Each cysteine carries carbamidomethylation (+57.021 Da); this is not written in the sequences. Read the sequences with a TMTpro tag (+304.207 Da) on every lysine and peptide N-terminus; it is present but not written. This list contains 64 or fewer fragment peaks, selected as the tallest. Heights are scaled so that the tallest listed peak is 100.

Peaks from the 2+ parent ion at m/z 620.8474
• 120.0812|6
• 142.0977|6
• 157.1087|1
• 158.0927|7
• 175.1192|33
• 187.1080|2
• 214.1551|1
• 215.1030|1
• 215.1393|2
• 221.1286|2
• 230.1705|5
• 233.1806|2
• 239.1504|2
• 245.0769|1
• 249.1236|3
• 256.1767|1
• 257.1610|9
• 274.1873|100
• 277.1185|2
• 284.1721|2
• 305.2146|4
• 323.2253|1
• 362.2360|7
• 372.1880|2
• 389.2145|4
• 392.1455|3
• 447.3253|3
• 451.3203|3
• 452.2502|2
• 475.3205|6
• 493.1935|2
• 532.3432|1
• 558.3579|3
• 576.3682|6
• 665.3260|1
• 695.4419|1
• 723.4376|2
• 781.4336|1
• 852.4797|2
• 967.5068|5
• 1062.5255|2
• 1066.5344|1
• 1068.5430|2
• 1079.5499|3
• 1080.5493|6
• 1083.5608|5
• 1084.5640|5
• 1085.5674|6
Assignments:
y1 +R	175.12
y2 +V	274.19
y3 +D	389.21
y5 +FE	665.33
b1 +G	362.24
b2 +I	475.32
b3 +T	576.37
b4 +F	723.44
b5 +E	852.48
b6 +D	967.51
y1-18	157.11
y1-17	158.09
y2-18	256.18
y2-17	257.16
y3-17	372.19
b3-18	558.36
a2	447.33
a4	695.44
internal DV-28	187.11
internal DV	215.10
internal IT	215.14
internal TF-28	221.13
internal ED	245.08
internal TF	249.12
internal FE	277.12
internal FED	392.15
internal TFED	493.19
imm. F	120.08
intact tag	305.21
Likeliest peptide: GITFEDVR
Match confidence: very strong
Elemental formula: C49[13C]7H90N12[15N]2O17
Theoretical neutral mass: 1239.6784 Da
From protein: Medium-chain specific acyl-CoA dehydrogenase, mitochondrial (Acadm, P08503)
Residues: 249-256
Protein's organism: Rattus norvegicus

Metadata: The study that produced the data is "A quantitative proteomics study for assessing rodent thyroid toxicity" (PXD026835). The sample was prepared from Rattus norvegicus. Experimental condition: strain: Wistar (RjHan:WI), male; material: liver; fraction: 1. The proteins underwent trypsin digestion. Run on Q Exactive HF, fragmented with HCD.